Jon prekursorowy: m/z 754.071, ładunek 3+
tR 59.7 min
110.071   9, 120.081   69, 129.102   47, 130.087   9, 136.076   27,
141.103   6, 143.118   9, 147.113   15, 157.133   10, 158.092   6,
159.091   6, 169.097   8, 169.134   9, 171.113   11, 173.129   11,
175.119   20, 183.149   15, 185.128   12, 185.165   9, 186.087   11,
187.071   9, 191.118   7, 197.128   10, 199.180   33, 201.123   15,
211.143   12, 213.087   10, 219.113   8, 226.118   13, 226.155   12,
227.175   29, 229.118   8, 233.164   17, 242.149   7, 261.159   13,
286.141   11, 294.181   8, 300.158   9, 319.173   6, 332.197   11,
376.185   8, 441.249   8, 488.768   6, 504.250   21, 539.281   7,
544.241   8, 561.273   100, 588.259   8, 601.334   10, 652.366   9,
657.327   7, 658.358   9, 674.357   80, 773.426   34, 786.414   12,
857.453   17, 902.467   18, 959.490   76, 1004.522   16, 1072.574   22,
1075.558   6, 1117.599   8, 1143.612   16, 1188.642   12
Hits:
* PKDFLGQAFLALGEVIGGQGSR, probability 98%
Calculated monoisotopic mass: 2259.2012 Da
Precursor neutral mass: 2259.191 Da
Peak labels: imm(F) (120.081); internal LG-CO (143.118); internal LA-CO (157.133); y1-NH3 (158.092); internal LG (171.113); y1 (175.119); internal LA (185.128); internal GQ (186.087); internal GE (187.071); internal AF-CO (191.118); internal EV-CO (201.123); internal AF (219.113); b2 (226.155); internal EV (229.118); internal FL-CO (233.164); internal ALG (242.149); internal FL (261.159); internal GEV (286.141); internal LGE (300.158); y3 (319.173); internal AFL (332.197); internal DFL (376.185); y5 (504.250); y6 (561.273); b5 (601.334); y7-NH3 (657.327); b6 (658.358); y7 (674.357); y8 (773.426); b7 (786.414); b8 (857.453); y9 (902.467); y10 (959.490); b9 (1004.522); y11 (1072.574); b10 (1117.599); y12 (1143.612); b11 (1188.642)

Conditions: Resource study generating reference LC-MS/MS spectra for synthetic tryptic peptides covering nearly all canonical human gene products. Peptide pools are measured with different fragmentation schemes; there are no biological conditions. Recorded for this sample: run type: standard. Fragmentation method: HCD. The sample consists of synthetic peptides.